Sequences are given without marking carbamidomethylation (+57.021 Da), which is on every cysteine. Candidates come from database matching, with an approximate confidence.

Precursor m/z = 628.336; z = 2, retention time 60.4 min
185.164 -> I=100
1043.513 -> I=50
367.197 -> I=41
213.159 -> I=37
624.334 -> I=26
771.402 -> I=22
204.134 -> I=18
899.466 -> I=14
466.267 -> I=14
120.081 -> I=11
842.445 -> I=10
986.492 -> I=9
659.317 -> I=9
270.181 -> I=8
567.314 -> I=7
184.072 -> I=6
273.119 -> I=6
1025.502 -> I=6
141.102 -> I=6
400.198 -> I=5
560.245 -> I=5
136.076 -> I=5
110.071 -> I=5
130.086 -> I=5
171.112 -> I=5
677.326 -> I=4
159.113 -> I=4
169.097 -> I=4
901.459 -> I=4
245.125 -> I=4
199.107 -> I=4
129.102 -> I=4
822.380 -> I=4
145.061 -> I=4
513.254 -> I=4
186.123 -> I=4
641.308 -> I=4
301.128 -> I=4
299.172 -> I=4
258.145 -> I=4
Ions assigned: F immonium at 120.08; Y immonium at 136.08; int. GS at 145.06; int. LG at 171.11; a2 at 185.16; y2-H2O at 186.12; y2 at 204.13; b2 at 213.16; int. LGS at 258.15; b3 at 270.18; int. GSGA at 273.12; y3 at 367.20; y4 at 466.27; y11-H2O 2+ at 513.25; y5 at 567.31; y6 at 624.33; y7 at 771.40; y8 at 842.45; y9 at 899.47; y10 at 986.49; y11-H2O at 1025.50; y11 at 1043.51
Sequence: VLGSGAFGTVYKG, 0.99
Mods: none
Chemical formula: C58H90N14O17
Intensity explained: 83%
Measured neutral mass: 1254.657 Da

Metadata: Biological source: Homo sapiens. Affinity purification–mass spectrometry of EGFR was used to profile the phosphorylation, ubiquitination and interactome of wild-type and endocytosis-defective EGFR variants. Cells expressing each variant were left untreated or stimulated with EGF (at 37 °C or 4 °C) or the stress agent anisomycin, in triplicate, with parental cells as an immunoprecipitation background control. Conditions of this sample: material: cells; genotype: EGFR Y998A; extract: EGFR immunoprecipitate; method: AP-MS, Q Exactive. The fragments were produced by HCD.